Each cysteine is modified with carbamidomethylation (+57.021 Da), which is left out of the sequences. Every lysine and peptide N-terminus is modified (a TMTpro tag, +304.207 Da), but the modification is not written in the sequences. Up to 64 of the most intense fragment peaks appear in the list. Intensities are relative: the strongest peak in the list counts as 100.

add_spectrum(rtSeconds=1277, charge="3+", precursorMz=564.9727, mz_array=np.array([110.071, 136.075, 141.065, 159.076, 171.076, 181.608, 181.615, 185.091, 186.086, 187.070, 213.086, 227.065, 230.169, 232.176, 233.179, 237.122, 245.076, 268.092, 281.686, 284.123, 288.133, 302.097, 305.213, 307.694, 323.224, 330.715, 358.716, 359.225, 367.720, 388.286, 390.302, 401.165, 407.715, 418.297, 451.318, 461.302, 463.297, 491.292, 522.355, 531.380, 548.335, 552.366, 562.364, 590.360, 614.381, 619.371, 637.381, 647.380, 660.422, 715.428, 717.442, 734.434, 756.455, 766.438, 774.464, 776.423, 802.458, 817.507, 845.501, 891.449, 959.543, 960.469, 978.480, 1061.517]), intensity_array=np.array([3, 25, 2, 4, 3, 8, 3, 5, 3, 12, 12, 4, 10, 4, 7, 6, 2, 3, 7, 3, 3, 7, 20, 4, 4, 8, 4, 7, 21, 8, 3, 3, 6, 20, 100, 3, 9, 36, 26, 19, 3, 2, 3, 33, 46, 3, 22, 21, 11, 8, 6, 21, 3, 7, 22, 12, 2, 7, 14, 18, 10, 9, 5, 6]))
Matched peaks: 136.075 = imm Y | 159.076 = int(GE-CO) | 187.070 = int(GE) | 227.065 = int(ED-H2O) | 245.076 = int(ED) | 302.097 = int(GED) | 305.213 = whole tag | 307.694 = y2++ | 401.165 = int(VGED) | 451.318 = y1 | 463.297 = a1 | 491.292 = b1 | 562.364 = a2 | 590.360 = b2 | 614.381 = y2 | 647.380 = b3 | 715.428 = y3 | 776.423 = b4 | 802.458 = y4 | 891.449 = b5 | 960.469 = b6-H2O | 978.480 = b6 | 1061.517 = b7-H2O
Putative peptide: WVGEDSTYK (confident)
Modifications: only the fixed ones
Elemental formula: C65[13C]14H119N13[15N]4O23
Calculated monoisotopic mass: 1691.9016 Da
Precursor mass error: -3.1 ppm
Share of listed intensity explained: 53%
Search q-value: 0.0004
Protein match: Large ribosomal subunit protein eL15 (RPL15, P61313)
Residues: 120-128
Species: Homo sapiens
Precursor neutral mass: 1691.896 Da
Termini: one end was not made by the enzyme
Order taken from the database: none

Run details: Biological source: Homo sapiens. Recorded for this sample: material: Merkel cell carcinoma cells. The peptides come from proteins digested with trypsin. The peptide ions were fragmented by HCD; the mass spectrometer was Orbitrap Eclipse.